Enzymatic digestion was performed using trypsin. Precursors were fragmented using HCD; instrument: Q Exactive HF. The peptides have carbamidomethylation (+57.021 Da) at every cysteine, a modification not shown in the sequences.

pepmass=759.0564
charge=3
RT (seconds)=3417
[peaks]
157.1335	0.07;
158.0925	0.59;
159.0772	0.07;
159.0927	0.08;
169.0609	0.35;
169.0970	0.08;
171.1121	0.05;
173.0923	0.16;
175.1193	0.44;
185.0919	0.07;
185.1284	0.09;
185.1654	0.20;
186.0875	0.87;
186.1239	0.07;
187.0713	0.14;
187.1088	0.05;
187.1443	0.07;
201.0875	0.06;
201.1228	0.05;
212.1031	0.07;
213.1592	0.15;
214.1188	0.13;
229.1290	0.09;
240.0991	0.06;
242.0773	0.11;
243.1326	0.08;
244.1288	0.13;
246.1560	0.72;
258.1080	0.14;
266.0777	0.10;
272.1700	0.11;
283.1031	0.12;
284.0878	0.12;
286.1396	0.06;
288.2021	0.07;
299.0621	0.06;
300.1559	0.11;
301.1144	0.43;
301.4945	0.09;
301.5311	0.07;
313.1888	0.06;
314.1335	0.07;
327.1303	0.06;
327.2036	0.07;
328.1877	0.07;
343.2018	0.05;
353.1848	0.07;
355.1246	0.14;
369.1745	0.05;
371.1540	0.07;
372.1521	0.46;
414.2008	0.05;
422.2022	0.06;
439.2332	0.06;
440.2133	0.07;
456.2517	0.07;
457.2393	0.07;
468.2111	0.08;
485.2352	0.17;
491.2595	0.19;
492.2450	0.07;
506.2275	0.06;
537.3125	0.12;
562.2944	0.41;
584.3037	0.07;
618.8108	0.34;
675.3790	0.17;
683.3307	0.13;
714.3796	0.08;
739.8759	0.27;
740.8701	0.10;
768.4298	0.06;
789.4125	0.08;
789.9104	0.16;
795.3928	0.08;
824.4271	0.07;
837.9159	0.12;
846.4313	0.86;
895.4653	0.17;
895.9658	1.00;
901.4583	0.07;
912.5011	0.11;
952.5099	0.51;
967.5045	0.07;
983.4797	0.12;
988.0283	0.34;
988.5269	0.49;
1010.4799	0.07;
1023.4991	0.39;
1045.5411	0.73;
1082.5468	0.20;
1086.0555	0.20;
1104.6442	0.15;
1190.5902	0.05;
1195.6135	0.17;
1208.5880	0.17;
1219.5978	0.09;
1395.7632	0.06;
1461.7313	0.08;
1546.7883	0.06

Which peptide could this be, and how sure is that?
1. NADALVNVLEGRPMYVTGEAR [99%]

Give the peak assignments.
* 175.1193 = y1+
* 246.1560 = y2+
* 795.3928 = y7+
* 1023.4991 = y9+
* 618.8108 = y11++
* 683.3307 = y12++
* 739.8759 = y13++
* 789.4125 = y14++
* 846.4313 = y15++
* 895.9658 = y16++
* 952.5099 = y17++
* 988.0283 = y18++
* 1045.5411 = y19++
* 186.0875 = b2+
* 301.1144 = b3+
* 372.1521 = b4+
* 485.2352 = b5+
* 584.3037 = b6+
* 229.1290 = y2-NH3+
* 1219.5978 = y11-NH3+
* 1461.7313 = y13-NH3+
* 837.9159 = y15-NH3++
* 169.0609 = b2-NH3+
* 283.1031 = b3-H2O+
* 284.0878 = b3-NH3+
* 355.1246 = b4-NH3+
* 468.2111 = b5-NH3+
* 158.0925 = a2+
* 457.2393 = a5+
* 157.1335 = int AL-CO
* 159.0772 = int TG
* 173.0923 = int EA-CO
* 185.1284 = int AL
* 185.1654 = int LV-CO
* 186.1239 = int VN-CO
* 187.0713 = int AD
* 201.0875 = int EA
* 201.1228 = int VT
* 213.1592 = int LV
* 214.1188 = int VN
* 243.1326 = int LE
* 258.1080 = int ADA
* 300.1559 = int DAL
* 313.1888 = int VNV
* 327.2036 = int LVN
* 789.9104 = y14++ M+1
* 988.5269 = y18++ M+1

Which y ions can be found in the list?
y1, y2, y7, y9, y11, y12, y13, y14, y15, y16, y17, y18 and y19.

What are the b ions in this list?
b2, b3, b4, b5 and b6.

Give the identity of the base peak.
The ion y16++ gives the peak at m/z 895.9658; it corresponds to the last 16 residues (VNVLEGRPMYVTGEAR), charge 2+.

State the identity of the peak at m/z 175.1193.
You are looking at y1+ at m/z 175.1193, which corresponds to the last residue (R), charge 1+.